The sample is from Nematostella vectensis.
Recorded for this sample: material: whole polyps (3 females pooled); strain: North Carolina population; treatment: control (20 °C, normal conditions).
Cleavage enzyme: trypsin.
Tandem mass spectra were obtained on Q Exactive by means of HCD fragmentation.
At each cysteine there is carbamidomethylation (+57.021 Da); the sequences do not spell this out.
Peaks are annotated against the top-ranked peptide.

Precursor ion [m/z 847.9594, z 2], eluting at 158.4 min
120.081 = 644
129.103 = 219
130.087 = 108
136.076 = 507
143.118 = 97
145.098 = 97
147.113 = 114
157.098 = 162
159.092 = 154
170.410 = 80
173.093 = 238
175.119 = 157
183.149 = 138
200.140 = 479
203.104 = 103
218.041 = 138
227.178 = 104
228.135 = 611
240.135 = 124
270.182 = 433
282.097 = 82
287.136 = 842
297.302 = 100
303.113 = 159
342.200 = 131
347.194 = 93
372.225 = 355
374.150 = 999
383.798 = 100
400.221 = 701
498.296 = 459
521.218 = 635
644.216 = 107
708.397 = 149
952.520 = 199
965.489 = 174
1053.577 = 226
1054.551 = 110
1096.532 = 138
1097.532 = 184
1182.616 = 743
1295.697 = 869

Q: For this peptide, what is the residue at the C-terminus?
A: K (lysine).

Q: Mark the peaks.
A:
| m/z | ion |
|---|---|
| 147.113 | y1 +K |
| 708.397 | y6 |
| 952.520 | y8 +MI |
| 1053.577 | y9 +T |
| 1182.616 | y10 +E |
| 1295.697 | y11 +I |
| 173.093 | b2 +TA |
| 287.136 | b3 +N |
| 400.221 | b4 +I |
| 129.103 | y1-H2O |
| 130.087 | y1-NH3 |
| 145.098 | a2 |
| 372.225 | a4 |
| 200.140 | int. NI-CO |
| 227.178 | int. II |
| 228.135 | int. NI |
| 120.081 | imm(F) |

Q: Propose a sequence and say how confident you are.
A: TANIIETMITEAFLK (almost certain, 99%)

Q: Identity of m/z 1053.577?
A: For m/z 1053.577, the assignment is y9: the last 9 residues (TMITEAFLK), charge 1+.